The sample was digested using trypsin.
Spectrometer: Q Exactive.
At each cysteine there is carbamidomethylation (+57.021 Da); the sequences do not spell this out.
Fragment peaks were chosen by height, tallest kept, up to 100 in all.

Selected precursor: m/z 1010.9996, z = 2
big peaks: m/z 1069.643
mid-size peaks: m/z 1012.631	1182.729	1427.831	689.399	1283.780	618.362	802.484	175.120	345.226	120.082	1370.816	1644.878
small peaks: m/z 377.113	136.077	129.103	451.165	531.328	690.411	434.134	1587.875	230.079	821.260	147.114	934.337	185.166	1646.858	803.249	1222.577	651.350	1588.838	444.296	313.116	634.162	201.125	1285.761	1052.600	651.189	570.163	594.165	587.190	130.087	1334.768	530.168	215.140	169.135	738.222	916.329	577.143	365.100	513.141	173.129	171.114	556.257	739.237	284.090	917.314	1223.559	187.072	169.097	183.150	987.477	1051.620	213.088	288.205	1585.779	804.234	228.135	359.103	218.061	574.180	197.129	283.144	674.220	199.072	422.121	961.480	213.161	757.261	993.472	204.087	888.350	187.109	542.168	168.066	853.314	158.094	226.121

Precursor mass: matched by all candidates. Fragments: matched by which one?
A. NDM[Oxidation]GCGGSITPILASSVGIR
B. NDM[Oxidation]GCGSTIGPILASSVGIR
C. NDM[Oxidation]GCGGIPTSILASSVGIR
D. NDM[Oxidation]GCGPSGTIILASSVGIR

Answer: B (NDM[Oxidation]GCGSTIGPILASSVGIR).

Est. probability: 99%
Annotated peaks:
y1	175.120
y2	288.205
y3	345.226
y4	444.296
y5	531.328
y6	618.362
y7	689.399
y8	802.484
y10	1012.631
y11	1069.643
y12	1182.729
y13	1283.780
y14	1370.816
y15	1427.831
y16	1587.875
y17	1644.878
b2	230.079
b3	377.113
b4	434.134
b5	594.165
b6	651.189
b7	738.222
y1-17	158.094
b3-64	313.116
b3-18	359.103
b5-64	530.168
b5-17	577.143
b6-64	587.190
b6-17	634.162
b7-64	674.220
b8-18	821.260
b9-18	934.337
internal SV-18	169.097
internal IG	171.114
internal SV	187.109
internal TI-18	197.129
internal TI	215.140
internal GC	218.061
internal M[Oxidation]GC	365.100
internal M[Oxidation]GCG	422.121